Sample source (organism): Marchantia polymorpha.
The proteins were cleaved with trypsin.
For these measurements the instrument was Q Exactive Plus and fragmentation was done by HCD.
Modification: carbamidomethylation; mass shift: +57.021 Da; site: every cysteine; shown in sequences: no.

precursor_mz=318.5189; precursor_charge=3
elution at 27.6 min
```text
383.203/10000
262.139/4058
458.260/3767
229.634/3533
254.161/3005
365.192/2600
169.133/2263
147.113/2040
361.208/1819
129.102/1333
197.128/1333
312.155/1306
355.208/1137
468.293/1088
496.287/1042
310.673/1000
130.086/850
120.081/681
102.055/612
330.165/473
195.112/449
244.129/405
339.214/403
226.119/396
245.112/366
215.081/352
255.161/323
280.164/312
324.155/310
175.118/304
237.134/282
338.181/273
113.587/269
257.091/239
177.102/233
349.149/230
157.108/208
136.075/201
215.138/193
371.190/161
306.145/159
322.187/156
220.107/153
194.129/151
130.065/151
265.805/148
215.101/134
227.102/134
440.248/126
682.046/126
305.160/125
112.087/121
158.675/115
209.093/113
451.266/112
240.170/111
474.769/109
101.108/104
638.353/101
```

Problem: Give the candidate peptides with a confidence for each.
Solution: {"RPEIPVDK": "confident, 99%"}

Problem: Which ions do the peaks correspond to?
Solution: y1 at 147.113; y2 at 262.139; y3 at 361.208; y4 at 458.260; y4^2+ at 229.634; b2 at 254.161; b3 at 383.203; b4 at 496.287; y1-18 at 129.102; y1-17 at 130.086; y2-18 at 244.129; y2-17 at 245.112; y4-18 at 440.248; b2-17 at 237.134; b3-18 at 365.192; a3 at 355.208; a4 at 468.293; internal-PV-28 at 169.133; internal-PV at 197.128; internal-PE-18 at 209.093; internal-VD at 215.101; internal-PE at 227.102; internal-PVD at 312.155; imm K at 101.108; imm E at 102.055; imm R-17 at 112.087

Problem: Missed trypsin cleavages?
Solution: It has none.